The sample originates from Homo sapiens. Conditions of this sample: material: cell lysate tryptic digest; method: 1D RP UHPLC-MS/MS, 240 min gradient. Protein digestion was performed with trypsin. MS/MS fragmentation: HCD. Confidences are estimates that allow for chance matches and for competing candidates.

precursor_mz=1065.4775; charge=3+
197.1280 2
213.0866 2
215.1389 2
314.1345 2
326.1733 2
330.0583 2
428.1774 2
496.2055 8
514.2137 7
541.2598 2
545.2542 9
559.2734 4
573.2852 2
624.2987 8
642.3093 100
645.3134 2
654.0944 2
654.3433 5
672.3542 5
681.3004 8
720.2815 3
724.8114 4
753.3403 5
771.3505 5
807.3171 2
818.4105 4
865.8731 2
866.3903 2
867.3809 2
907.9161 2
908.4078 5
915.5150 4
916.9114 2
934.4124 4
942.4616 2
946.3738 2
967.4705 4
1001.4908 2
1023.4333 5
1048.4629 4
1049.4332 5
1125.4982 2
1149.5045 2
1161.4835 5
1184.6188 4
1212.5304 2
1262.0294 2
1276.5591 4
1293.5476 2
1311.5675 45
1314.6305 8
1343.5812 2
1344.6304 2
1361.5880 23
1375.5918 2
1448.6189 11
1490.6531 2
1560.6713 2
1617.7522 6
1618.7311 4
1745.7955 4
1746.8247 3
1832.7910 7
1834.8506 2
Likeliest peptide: ITETGAVKPTGEC[Carbamidomethyl]SGEQ[Deamidated]SPDTNYEPPGEDK
How sure: uncertain
Other candidates: ITETGAVKPTGEC[Carbamidomethyl]SGEQSPDTNYEPPGEDK as its M+1 isotope [uncertain]
The extra dalton could be deamidation or an isotope peak.
Protein's organism: Homo sapiens
Fragment assignments (top candidate): 545.2542 [y5]; 642.3093 [y6]; 771.3505 [y7]; 934.4124 [y8]; 1048.4629 [y9]; 1149.5045 [y10]; 1361.5880 [y12]; 681.3004 [y12++]; 1448.6189 [y13]; 724.8114 [y13++]; 1262.0294 [y23++]; 1311.5675 [y24++]; 1375.5918 [y26++]; 1490.6531 [y28++]; 215.1389 [b2]; 573.2852 [b6]; 672.3542 [b7]; 1184.6188 [b12]; 1344.6304 [b13]; 1617.7522 [b16]; 1212.5304 [b23++]; 624.2987 [y6-H2O]; 753.3403 [y7-H2O]; 1343.5812 [y12-H2O]; 197.1280 [b2-H2O]; 326.1733 [b3-H2O]; 654.3433 [b7-H2O]; 908.4078 [b18-H2O++]; 213.0866 [int. PD]; 314.1345 [int. Q[Deamidated]SP]; 428.1774 [int. PDTN]; 496.2055 [int. PPGED]; 720.2815 [int. PDTNYE]